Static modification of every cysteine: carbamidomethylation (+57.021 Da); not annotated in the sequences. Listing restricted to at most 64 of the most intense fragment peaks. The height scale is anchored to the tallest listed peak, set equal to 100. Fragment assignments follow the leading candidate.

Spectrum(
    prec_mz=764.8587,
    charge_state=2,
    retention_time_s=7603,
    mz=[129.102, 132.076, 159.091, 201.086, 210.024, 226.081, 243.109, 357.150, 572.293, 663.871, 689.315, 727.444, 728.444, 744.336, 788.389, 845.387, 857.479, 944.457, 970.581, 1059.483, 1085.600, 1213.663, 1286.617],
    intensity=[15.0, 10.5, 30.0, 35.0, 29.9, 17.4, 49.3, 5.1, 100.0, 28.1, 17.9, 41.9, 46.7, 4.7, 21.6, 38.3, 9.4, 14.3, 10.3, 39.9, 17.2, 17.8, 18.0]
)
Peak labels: 572.293 -> y_5, 744.336 -> y_7 +GD, 845.387 -> y_8 +T, 944.457 -> y_9 +V, 1059.483 -> y_10 +D, 1286.617 -> y_12 +NL, 243.109 -> b_2 +NQ, 357.150 -> b_3 +N, 226.081 -> b_2-NH3, 159.091 -> Imm-W
Candidates: {"NQNLDVTGDPWGGR": "99%"}
Molecular formula: C64H97N21O23 | Error: -2.5 ppm | Share of listed intensity explained: 51% | Bond coverage: 7 of 13 | Neutral mass: 1527.703 Da | Order taken from the database: N1-Q2, G8-D9, P10-R14

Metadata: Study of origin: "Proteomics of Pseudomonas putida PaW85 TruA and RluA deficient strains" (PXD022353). organism=Pseudomonas putida KT2440. Sample details: strain: PaW85 (KT2440 isogenic); material: whole cells; genotype: truA deletion; medium: M9 glucose + casamino acids; time: mid-log phase. The digest was prepared with trypsin. Instrument used: LTQ Orbitrap XL.